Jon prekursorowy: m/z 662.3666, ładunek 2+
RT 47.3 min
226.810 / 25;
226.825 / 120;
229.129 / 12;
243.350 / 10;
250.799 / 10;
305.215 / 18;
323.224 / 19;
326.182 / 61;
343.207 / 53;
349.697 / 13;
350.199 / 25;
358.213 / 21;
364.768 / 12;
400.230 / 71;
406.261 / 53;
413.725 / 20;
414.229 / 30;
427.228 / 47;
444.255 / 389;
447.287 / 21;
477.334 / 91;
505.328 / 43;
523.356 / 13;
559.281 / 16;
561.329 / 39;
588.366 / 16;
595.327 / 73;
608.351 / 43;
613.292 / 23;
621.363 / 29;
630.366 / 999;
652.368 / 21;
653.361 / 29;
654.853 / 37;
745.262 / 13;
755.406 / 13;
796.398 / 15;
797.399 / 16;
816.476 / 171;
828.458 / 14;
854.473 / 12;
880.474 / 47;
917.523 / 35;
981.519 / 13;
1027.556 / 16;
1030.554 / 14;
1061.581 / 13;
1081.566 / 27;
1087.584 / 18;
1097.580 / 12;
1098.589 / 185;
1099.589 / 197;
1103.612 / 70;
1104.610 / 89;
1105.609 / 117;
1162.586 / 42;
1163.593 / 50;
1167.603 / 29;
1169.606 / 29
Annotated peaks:
- y2-NH3, 229.129
- tag ion, 305.215
- y3-NH3, 326.182
- y3, 343.207
- b1, 406.261
- y4-NH3, 427.228
- y4, 444.255
- a2, 477.334
- b2, 505.328
- y5, 559.281
- b3-CH4SO, 588.366
- precursor-CH4SO^2+, 630.366
- b3, 652.368
- precursor-H2O^2+, 653.361
- y7-CH4SO, 755.406
- b5-CH4SO, 816.476
- y8-CH4SO, 854.473
- b5, 880.474
- b6-CH4SO, 917.523
- b6, 981.519
Proposed sequence: [TMTpro]-TVM[Oxidation]LDTPAR
Est. probability: 99%
PTMs: a TMTpro tag on the N-terminus and oxidation on M3
Formula: C50[13C]7H99N13[15N]2O18S
Monoisotopic mass: 1322.7189 Da
Explained intensity: 57%
Bond coverage: 6 of 8
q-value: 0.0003
From protein: Prepilin-type N-terminal cleavage/methylation domain-containing protein (Bd2210, Q6ML13)
Organism: Bdellovibrio bacteriovorus
Order not shown by the fragments: P7-R9

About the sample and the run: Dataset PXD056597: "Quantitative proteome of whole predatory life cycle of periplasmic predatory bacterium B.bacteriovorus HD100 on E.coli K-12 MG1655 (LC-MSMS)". The sample is from Bdellovibrio bacteriovorus HD100. Recorded for this sample: strain: HD100 and K-12 MG1655; material: cell pellet; genotype: wild type; medium: Ca/HEPES buffer. Digestion protease: trypsin. Mass spectrometer used: Orbitrap Fusion Lumos.